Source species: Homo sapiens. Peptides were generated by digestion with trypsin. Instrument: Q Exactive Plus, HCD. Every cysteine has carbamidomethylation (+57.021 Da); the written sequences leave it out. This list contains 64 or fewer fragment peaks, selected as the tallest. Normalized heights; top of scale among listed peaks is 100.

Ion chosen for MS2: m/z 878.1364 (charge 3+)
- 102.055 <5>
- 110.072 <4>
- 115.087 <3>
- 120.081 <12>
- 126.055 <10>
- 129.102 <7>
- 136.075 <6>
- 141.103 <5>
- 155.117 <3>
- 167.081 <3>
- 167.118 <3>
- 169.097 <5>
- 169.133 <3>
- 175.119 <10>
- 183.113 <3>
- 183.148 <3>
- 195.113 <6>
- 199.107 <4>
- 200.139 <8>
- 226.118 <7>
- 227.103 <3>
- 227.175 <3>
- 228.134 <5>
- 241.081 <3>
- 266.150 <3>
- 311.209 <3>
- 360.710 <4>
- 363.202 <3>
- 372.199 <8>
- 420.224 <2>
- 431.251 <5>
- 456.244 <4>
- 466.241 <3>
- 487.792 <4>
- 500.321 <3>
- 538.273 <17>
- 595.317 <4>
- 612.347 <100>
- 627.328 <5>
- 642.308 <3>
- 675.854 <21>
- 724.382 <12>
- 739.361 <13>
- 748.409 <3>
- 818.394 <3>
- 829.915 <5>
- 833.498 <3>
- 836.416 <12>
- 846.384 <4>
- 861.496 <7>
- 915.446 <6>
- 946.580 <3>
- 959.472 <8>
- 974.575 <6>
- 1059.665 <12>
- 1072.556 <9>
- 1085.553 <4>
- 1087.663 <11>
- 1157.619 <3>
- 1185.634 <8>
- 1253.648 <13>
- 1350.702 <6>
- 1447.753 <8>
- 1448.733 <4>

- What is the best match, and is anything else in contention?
  SRQPS[+79.9663]PLLLLPPPAGLTSDPGPSVR
Reliability: 0.98
Not ruled out: -

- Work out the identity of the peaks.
  141.10 internal PA-CO; 167.12 internal PP-CO; 169.10 internal PA; 175.12 y1; 195.11 internal PP; 226.12 internal QP; 227.18 internal LL; 266.15 internal PPA; 363.20 internal PPPA; 372.20 b3; 420.22 internal PPPAG; 431.25 b8-H3PO4^2; 487.79 b9-H3PO4^2; 538.27 b5-H3PO4; 595.32 y6-NH3; 612.35 y6; 627.33 y13^2; 675.85 y14^2; 724.38 y15^2; 748.41 b7-H3PO4; 818.39 a7; 846.38 b7; 861.50 b8-H3PO4; 915.45 y9; 959.47 b8; 974.58 b9-H3PO4; 1072.56 b9; 1085.55 y11; 1087.66 b10-H3PO4; 1185.63 b10; 1253.65 y13; 1350.70 y14; 1447.75 y15

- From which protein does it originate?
  Protein capicua homolog (CIC, Q96RK0), residues 776 to 800.

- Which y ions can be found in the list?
  y1, y6, y9, y11, y13, y14 and y15.

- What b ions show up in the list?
  b3, b7, b8, b9 and b10.

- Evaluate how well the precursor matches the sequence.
  m/z (calc) = 878.1335; error = +3.3 ppm.